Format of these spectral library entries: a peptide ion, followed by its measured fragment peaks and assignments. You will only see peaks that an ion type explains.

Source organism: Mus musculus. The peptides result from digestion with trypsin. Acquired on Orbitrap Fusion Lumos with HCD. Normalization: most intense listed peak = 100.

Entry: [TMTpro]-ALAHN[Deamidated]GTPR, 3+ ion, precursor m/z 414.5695
110.071 100 Imm-H
112.087 4 Imm-R-NH3
158.092 4 y1-NH3
175.119 16 y1
181.109 5 internal AH-CO
209.103 5 internal AH
253.093 7 internal HN[Deamidated]
255.145 29 y2-NH3
272.172 11 y2
305.215 23 intact tag
324.130 3 internal AHN[Deamidated]
341.668 16 y6²⁺
348.257 9 a1
349.220 3 b4²⁺
376.252 55 b1
377.185 3 y7²⁺
406.734 4 b5²⁺
411.162 2 internal HN[Deamidated]GT
412.231 13 y4-H2O
430.241 49 y4
461.342 7 a2
489.336 51 b2
527.258 3 y5-H2O
528.241 2 y5-NH3
532.376 6 a3
545.268 42 y5
560.373 47 b3
682.328 11 y6
753.363 11 y7
866.446 6 y8
Confidence in the match: high

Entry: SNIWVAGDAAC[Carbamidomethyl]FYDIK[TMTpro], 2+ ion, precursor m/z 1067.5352
120.081 4 Imm-F
159.092 28 Imm-W
184.072 5 b2-H2O
185.055 5 b2-NH3
202.082 100 b2
258.160 15 internal WV-CO
286.156 13 internal WV
287.171 11 a3
297.156 5 b3-H2O
300.171 9 internal IW
308.106 7 internal C[Carbamidomethyl]F
315.166 65 b3
451.320 78 y1
473.250 6 a4
501.245 32 b4
564.405 53 y2
583.290 7 b5-NH3
586.196 7 internal C[Carbamidomethyl]FYD
600.312 9 b5
671.351 9 b6
679.432 28 y3
842.497 27 y4
989.560 23 y5
1149.599 27 y6
1220.627 13 y7
1463.710 15 y10
1534.750 10 y11
Confidence in the match: high

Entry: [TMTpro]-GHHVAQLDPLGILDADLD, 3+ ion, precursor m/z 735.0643
110.071 4 Imm-H
211.144 6 internal PL
229.118 14 y2-H2O
247.129 6 y2
268.166 7 internal PLG
302.099 8 internal DAD
318.681 9 b3²⁺
368.214 10 b4²⁺
403.734 8 b5²⁺
415.181 10 y4-H2O
467.762 22 b6²⁺
499.297 5 b2
524.305 7 b7²⁺
572.809 6 b8-H2O²⁺
581.818 100 b8²⁺
630.344 13 b9²⁺
636.352 7 b3
686.886 18 b10²⁺
715.397 39 b11²⁺
1162.629 8 b8
Confidence in the match: high

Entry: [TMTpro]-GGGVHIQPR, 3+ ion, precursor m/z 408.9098
110.071 100 Imm-H
112.087 3 Imm-R-NH3
158.093 7 y1-NH3
175.119 25 y1
223.156 12 internal HI-CO
237.135 3 internal VH
242.150 4 internal IQ
251.151 6 internal HI
254.162 2 y2-H2O
255.146 25 y2-NH3
272.172 27 y2
305.215 5 intact tag
325.691 20 y5²⁺
351.178 2 internal GGVH
356.707 12 b5²⁺
362.237 4 b1
379.209 3 internal HIQ
382.221 7 y3-H2O
383.204 9 y3-NH3
400.231 28 y3
403.231 7 prec-NH3³⁺
419.258 10 b2
432.248 2 y8²⁺
448.285 8 a3
476.280 61 b3
513.315 70 y4
547.353 41 a4
575.349 52 b4
633.349 2 y5-NH3
650.375 30 y5
712.407 2 b5
749.443 2 y6
806.465 4 y7
863.486 8 y8
Confidence in the match: high